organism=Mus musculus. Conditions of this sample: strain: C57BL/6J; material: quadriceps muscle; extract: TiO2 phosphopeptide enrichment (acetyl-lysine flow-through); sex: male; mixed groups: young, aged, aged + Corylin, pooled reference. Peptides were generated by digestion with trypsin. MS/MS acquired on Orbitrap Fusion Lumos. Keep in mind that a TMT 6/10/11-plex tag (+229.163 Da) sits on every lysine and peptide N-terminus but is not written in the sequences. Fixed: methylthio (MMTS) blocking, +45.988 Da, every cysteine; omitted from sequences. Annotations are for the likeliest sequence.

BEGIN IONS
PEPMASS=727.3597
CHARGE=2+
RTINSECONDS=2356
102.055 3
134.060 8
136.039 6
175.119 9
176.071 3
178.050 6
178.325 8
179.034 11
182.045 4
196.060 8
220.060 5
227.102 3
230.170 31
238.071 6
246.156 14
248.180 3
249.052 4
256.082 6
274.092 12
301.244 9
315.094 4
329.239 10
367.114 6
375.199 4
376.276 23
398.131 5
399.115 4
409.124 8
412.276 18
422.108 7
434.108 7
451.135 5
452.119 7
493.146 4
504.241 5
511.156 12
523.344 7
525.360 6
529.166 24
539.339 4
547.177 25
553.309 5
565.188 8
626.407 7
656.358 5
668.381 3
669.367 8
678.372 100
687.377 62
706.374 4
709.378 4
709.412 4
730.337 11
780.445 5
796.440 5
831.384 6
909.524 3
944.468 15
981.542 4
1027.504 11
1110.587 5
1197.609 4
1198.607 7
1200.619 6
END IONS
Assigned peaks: parent-H3PO4++ at 678.37, whole tag at 230.17, b2-H3PO4+ at 412.28, y8+ at 944.47, y2+ at 246.16, y9-H3PO4+ at 1027.50, y6+ at 730.34, b1+ at 329.24, y1+ at 175.12, a1+ at 301.24, b4-H3PO4+ at 626.41, b3-H3PO4+ at 525.36, y7+ at 831.38, y4+ at 504.24, b8-H3PO4+ at 1110.59, y3+ at 375.20, b4-H2O+ at 706.37, b7-H3PO4+ at 981.54, imm. E at 102.06
What it could be:
  VT[Phospho]LTPEEEAR - secure
Molecular formula: C56[13C]4H102N14[15N]O24P | Theoretical neutral mass: 1452.7064 Da | Precursor mass error: -1.1 ppm | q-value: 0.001 | Observed mass: 1452.705 Da